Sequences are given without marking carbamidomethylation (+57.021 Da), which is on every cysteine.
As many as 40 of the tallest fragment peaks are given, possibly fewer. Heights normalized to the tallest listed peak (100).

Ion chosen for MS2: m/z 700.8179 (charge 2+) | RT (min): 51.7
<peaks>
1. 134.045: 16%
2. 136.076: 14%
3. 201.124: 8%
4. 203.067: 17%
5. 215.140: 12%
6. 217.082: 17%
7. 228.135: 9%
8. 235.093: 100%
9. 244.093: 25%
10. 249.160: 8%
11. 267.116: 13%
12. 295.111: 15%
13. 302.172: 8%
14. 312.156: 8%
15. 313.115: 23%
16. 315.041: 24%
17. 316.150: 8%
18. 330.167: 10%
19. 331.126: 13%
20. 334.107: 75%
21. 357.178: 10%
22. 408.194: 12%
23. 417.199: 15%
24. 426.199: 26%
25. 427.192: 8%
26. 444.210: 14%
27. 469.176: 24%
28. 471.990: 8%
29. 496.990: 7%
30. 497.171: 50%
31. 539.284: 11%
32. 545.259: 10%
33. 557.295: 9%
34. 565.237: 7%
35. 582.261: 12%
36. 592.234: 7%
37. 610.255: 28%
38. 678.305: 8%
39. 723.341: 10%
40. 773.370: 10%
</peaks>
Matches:
1. SDMYILNESLTD 0.99
PTMs: none
Calculated mass: 1399.6177 Da
Precursor error: +2.5 ppm
Intensity explained: 79%
From protein: Exosome complex component 10 (EXOSC10, Q01780)
Protein's organism: Homo sapiens
Measured neutral mass: 1399.621 Da
Fragment annotation: y1 at 134.045 | Imm-Y at 136.076 | int SL at 201.124 | b2 at 203.067 | int LT at 215.140 | y2-H2O at 217.082 | int LN at 228.135 | y2 at 235.093 | int NE at 244.093 | int MY-CO at 267.116 | int MY at 295.111 | int SLT at 302.172 | int NES-H2O at 313.115 | y3-H2O at 330.167 | int NES at 331.126 | b3 at 334.107 | int LNE at 357.178 | int MYI at 408.194 | y4-H2O at 417.199 | int LNES at 444.210 | a4 at 469.176 | b4 at 497.171 | a5 at 582.261 | b5 at 610.255 | b6 at 723.341 | y7-H2O at 773.370

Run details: Sample organism: Homo sapiens. Acquired with HCD fragmentation.